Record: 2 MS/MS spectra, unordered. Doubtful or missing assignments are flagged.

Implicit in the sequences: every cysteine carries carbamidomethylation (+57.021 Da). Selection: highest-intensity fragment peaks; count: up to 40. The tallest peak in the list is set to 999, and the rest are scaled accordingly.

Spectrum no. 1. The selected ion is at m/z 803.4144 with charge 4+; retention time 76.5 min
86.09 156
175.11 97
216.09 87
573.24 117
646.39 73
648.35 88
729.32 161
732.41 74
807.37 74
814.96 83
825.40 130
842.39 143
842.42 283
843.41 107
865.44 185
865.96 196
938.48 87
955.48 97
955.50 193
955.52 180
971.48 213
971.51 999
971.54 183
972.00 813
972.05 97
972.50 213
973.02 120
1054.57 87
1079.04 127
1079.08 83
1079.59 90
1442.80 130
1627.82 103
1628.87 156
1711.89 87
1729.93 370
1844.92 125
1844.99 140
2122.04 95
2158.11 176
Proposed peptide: unidentified
Neutral mass: 3209.628 Da

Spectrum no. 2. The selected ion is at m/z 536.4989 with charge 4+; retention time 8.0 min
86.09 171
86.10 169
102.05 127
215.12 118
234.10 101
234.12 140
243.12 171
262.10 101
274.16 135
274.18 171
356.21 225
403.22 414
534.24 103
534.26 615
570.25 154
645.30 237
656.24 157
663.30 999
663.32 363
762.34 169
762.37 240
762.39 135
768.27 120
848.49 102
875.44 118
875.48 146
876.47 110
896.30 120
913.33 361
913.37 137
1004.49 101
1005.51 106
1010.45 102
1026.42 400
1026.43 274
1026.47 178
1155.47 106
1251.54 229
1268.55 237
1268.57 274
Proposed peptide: MADKRCIQEVFESLCQK selected as M+1
Reliability: 25%
Also possible: MADKRCIQ(+0.98)EVFESLCQK (15%)
A deamidated peptide is hard to tell from a heavier isotope of the unmodified one.
Neutral mass: 2141.966 Da (M+1 peak)
Fragment ions, assuming the first: y8 1010.45; y14^2+ 913.33; b6 762.37; b7 875.48; y9^2+ or b14^3+ 570.25; Imm-L/I 86.09

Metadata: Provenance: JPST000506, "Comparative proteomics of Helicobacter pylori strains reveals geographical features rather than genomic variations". Experimental condition: organism: Helicobacter pylori. The peptides result from digestion with trypsin. The fragment scans are low resolution (about ±0.5 m/z).